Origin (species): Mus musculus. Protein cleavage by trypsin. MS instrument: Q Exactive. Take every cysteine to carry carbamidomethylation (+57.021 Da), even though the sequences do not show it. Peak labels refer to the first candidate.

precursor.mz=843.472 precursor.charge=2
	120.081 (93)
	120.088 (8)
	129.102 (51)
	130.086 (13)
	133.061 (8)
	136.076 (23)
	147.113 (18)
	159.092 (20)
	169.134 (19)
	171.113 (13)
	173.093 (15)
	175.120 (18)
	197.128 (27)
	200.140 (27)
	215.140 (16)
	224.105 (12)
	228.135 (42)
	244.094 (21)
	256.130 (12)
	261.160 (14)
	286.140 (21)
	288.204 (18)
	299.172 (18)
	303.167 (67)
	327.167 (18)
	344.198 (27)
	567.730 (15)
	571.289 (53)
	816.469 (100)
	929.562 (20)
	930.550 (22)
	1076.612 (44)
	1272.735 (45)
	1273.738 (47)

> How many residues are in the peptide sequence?
Peptide length = 15 residues.

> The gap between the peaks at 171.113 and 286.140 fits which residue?
The observed gap, 115.027, agrees with the residue mass of aspartate (D), 115.027.

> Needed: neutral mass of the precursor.
It comes to 1684.929 Da, via (m/z − 1.00728) × 2.

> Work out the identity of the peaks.
147.113  y1 +K
816.469  y7
929.562  y8 +L
1076.612  y9 +F
1272.735  y11 +PV
171.113  b2 +LG
286.140  b3 +D
129.102  y1-18
130.086  y1-17
327.167  internal PTQ
344.198  internal PVF
571.289  internal PTQML
120.081  imm(F)
1273.738  y11 M+1

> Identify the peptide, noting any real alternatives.
  LGDQPVFLPTQMLVK	high

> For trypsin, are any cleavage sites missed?
There are none.

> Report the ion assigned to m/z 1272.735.
The signal at m/z 1272.735 is annotated y11: the last 11 residues (PVFLPTQMLVK), charge 1+.

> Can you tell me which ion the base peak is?
The ion y7 accounts for m/z 816.469: the last 7 residues (PTQMLVK), charge 1+.

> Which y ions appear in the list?
y1, y7, y8, y9 and y11.